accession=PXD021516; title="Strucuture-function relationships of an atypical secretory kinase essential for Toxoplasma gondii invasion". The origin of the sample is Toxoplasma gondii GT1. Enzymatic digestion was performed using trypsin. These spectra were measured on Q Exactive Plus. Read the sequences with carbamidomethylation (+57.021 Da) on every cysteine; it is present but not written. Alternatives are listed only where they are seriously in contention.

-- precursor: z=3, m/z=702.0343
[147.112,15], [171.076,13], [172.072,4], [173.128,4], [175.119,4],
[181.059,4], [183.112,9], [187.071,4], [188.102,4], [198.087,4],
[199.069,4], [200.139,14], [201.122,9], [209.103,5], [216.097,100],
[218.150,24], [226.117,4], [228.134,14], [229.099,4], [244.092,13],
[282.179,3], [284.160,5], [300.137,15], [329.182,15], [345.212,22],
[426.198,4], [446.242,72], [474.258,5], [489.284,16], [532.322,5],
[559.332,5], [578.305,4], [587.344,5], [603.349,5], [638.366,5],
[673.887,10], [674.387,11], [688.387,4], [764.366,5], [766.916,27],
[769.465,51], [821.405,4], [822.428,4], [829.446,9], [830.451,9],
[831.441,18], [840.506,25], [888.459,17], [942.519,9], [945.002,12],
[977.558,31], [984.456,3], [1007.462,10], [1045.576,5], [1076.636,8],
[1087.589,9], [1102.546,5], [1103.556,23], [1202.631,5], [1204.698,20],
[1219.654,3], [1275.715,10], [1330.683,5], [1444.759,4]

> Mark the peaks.
147.112 = y1, 218.150 = y2, 446.242 = y4, 559.332 = y5, 769.465 = y7, 840.506 = y8, 977.558 = y9, 489.284 = y9++, 1076.636 = y10, 1204.698 = y12, 1275.715 = y13, 638.366 = y13++, 673.887 = y14++, 766.916 = y16++, 831.441 = y17++, 888.459 = y18++, 945.002 = y19++, 216.097 = b2, 329.182 = b3, 200.139 = y2-H2O, 201.122 = y2-NH3, 822.428 = y17-H2O++, 198.087 = b2-H2O, 199.069 = b2-NH3, 426.198 = b4-NH3, 188.102 = a2, 187.071 = internal EG, 209.103 = internal HA, 228.134 = internal NL, 229.099 = internal PM, 244.092 = internal NE, 282.179 = internal APL, 300.137 = internal PMA, 674.387 = y14++ 13C

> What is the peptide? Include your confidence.
  TNLNEGEAAGAVHAPLLPMAK 99%

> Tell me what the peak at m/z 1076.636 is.
At m/z 1076.636: y10, corresponding to the last 10 residues (VHAPLLPMAK), charge 1+.

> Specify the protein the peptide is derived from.
DnaJ family Sec63 protein (TGGT1_260630, A0A125YNT8), residues 479 to 499.